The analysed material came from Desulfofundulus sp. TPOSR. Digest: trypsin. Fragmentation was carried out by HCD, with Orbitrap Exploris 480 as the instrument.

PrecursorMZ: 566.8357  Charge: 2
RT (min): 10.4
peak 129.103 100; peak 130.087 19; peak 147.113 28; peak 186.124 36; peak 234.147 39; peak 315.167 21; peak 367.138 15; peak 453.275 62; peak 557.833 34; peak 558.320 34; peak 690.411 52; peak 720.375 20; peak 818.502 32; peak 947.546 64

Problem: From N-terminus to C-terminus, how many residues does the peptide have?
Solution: Residue count: 10.

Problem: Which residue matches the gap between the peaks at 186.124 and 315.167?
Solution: Observed difference: 129.043. Matching residue: glutamate (E). Residue mass: 129.043.

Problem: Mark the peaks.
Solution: 129.103 y1-18; 130.087 y1-17; 147.113 y1; 186.124 b2; 234.147 y2; 315.167 b3; 557.833 precursor-18(2+); 558.320 precursor-17(2+); 690.411 y6; 818.502 y7; 947.546 y8

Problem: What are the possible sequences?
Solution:
#1 GKEKIELTSK (prob. 99%)

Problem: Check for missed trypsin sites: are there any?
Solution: Total missed: 2 (after K2 and K4).

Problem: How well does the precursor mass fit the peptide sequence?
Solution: The calculated value is m/z 566.8322, and the resulting error is +6.1 ppm.